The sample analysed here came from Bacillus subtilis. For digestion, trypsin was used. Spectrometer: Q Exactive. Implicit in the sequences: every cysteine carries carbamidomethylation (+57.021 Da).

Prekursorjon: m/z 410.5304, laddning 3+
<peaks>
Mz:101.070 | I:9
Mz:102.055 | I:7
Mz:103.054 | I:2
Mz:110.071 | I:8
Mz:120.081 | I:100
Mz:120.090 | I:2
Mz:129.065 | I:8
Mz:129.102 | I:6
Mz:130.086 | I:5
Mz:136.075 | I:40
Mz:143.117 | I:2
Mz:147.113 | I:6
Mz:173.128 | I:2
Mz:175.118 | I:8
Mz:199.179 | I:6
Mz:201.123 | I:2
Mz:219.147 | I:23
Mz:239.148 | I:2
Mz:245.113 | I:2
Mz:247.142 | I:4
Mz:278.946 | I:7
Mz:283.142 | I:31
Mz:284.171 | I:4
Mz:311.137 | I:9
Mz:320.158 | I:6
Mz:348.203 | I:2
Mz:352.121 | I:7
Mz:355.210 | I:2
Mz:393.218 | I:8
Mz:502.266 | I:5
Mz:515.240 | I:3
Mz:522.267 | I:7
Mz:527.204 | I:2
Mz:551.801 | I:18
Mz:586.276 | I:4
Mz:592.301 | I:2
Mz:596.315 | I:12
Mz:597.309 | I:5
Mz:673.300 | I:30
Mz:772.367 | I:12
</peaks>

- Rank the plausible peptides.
  FYFVSACAHK (very strong, 99%)

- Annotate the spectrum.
  120.081 → Imm-F
136.075 → Imm-Y
283.142 → a2+
673.300 → y6+
219.147 → internal-FV-CO
772.367 → y7+
311.137 → b2+
110.071 → Imm-H
129.102 → y1-H2O+
147.113 → y1+
130.086 → y1-NH3+
284.171 → y2+
586.276 → y5+
247.142 → internal-FV
515.240 → y4+
355.210 → y3+

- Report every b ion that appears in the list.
  b2.

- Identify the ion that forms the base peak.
  The peak at m/z 120.081 is assigned to Imm-F, which represents the immonium ion of phenylalanine.

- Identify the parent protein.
  4-deoxy-L-threo-5-hexosulose-uronate ketol-isomerase (kduI, P50843), residues 123 to 132.